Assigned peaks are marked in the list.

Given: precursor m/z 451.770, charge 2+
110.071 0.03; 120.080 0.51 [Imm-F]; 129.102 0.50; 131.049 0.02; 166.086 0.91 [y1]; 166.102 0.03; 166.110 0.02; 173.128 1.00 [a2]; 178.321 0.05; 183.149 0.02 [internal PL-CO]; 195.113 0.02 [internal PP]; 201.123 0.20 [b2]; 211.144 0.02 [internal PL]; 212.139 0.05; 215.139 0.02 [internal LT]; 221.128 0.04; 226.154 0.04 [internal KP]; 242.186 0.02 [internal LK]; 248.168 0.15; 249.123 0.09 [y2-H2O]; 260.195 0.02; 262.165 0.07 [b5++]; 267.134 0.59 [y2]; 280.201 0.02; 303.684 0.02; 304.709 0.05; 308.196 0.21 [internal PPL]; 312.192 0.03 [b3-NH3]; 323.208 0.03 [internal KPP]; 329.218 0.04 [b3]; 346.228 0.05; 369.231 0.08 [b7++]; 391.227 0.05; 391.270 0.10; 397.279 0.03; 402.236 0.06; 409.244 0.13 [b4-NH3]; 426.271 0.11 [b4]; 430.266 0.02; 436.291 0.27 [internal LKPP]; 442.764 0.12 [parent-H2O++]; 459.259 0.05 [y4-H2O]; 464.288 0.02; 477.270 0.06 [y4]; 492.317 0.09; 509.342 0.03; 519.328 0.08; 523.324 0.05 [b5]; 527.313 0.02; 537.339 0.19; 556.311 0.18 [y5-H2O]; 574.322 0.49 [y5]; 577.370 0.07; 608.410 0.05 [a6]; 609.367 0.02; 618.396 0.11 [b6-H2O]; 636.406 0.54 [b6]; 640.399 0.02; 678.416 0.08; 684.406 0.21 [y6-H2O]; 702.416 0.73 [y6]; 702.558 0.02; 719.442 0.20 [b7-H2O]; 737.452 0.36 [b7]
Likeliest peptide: SLKPPLTF (99%)
Matched intensity: 80%
Cleavages seen: 6 of 7
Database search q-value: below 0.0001
Measured neutral mass: 901.525 Da

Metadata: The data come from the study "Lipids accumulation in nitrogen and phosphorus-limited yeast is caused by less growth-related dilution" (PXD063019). Organisms in this study: Yarrowia lipolytica and Rhodotorula toruloides. The protease here was trypsin. Method used for fragmentation: HCD.